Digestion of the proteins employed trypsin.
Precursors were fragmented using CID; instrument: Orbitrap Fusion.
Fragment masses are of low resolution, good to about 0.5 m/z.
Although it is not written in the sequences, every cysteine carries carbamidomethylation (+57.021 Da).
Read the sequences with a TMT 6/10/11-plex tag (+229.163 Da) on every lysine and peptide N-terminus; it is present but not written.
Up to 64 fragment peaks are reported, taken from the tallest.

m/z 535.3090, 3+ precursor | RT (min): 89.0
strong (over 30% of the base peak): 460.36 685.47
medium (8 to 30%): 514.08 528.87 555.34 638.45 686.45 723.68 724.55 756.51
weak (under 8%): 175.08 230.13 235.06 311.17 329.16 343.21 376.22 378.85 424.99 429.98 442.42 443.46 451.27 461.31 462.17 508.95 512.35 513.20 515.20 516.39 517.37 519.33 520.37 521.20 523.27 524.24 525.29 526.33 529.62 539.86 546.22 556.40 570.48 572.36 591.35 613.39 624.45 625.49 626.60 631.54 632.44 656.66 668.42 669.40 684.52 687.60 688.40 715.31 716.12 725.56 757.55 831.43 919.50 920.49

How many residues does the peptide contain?
The peptide has 12 residues.

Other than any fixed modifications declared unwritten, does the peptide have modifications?
Negative.

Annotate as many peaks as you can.
m/z 329.16: y3
m/z 572.36: y5
m/z 424.99: y7^2
m/z 631.54: y11^2
m/z 442.42: b2
m/z 570.48: b3
m/z 756.51: b5
m/z 638.45: b9^2
m/z 555.34: y5-NH3
m/z 460.36: y8^2 or b6^2
m/z 685.47: y6 or b4
m/z 443.46: b2+i
m/z 556.40: y5-NH3+i
m/z 757.55: b5+i

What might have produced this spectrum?
LVQDAYLSRPGR (prob. 99%)

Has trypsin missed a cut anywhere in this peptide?
No site was missed.

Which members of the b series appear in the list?
b2, b3, b5 and b9.